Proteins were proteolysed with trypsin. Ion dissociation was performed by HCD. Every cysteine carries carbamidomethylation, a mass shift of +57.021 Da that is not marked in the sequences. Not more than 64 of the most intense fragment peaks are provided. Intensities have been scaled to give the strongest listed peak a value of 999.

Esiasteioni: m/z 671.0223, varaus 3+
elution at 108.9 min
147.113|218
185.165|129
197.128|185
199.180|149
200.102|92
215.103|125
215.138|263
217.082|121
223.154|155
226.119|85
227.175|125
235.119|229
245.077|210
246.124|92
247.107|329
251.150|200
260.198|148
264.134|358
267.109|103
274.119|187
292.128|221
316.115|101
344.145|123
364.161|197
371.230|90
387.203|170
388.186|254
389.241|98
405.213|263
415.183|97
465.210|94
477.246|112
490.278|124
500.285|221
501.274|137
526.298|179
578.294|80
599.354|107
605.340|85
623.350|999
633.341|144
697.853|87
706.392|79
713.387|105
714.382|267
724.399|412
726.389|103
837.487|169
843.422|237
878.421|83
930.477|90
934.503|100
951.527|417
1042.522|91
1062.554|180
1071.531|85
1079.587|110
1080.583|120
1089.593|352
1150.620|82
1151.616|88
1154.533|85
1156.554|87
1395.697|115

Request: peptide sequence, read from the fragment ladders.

Converting the precursor at m/z 671.0223 (3+) to neutral mass gives 2010.045 Da.

We read the y series from the C-terminus, starting from water plus a proton (19.018):
y1 147.113: +128.095 = K
y2 260.198: +113.085 = L/I
y3 389.241: +129.043 = E
y4 526.298: +137.057 = H
y5 623.350: +97.052 = P
y6 724.399: +101.049 = T
y7 837.487: +113.088 = L/I
y8 951.527: +114.040 = N
y9 1079.587: +128.060 = Q
y10 1150.620: +71.033 = A
Delta (MH+ - last y): 860.43 = an unread stretch

b series, reading in from the N-terminus, initial value a proton (1.007):
b2 292.128: +291.121 = possibly Q + Y (order not shown)
b3 405.213: +113.085 = L/I

Given the precursor mass, the b ion at 405.213 and the y ion at 1150.620 break bonds that are 456.23 apart: an unread stretch

Reading, N- to C-terminus: {291.121}L{456.23}AQNLTPHELK (unresolved stretches are given as masses). Read L as L or I.

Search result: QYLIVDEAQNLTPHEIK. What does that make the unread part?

QY accounts for the 291.121 gap (calc. 291.122).
IVDE accounts for the 456.23 gap (calc. 456.222).
Total: 2010.042 Da calculated, 2010.045 Da from the precursor.

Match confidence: secure, 99%
Annotated peaks: 147.113 is y(1), 197.128 is int LT-H2O, 199.180 is int LI-CO, 200.102 is int AQ, 215.103 is int VD, 215.138 is int LT, 217.082 is int DE-CO, 227.175 is int LI, 235.119 is int PH, 245.077 is int DE, 260.198 is y(2), 264.134 is a(2), 267.109 is int HE, 274.119 is b(2)-H2O, 292.128 is b(2), 316.115 is int DEA, 344.145 is int VDE, 364.161 is int PHE, 371.230 is y(3)-H2O, 387.203 is b(3)-H2O, 388.186 is b(3)-NH3, 389.241 is y(3), 405.213 is b(3), 415.183 is int VDEA, 465.210 is int TPHE, 477.246 is int PHEI, 500.285 is b(4)-H2O, 501.274 is b(4)-NH3, 526.298 is y(4), 599.354 is b(5)-H2O, 605.340 is y(5)-H2O, 623.350 is y(5), 697.853 is y(12)(2+), 706.392 is y(6)-H2O, 714.382 is b(6)-H2O, 724.399 is y(6), 837.487 is y(7), 843.422 is b(7)-H2O, 934.503 is y(8)-NH3, 951.527 is y(8), 1042.522 is b(9)-H2O, 1062.554 is y(9)-NH3, 1079.587 is y(9), 1080.583 is y(9) isotope, 1150.620 is y(10), 1151.616 is y(10) isotope, 1156.554 is b(10)-H2O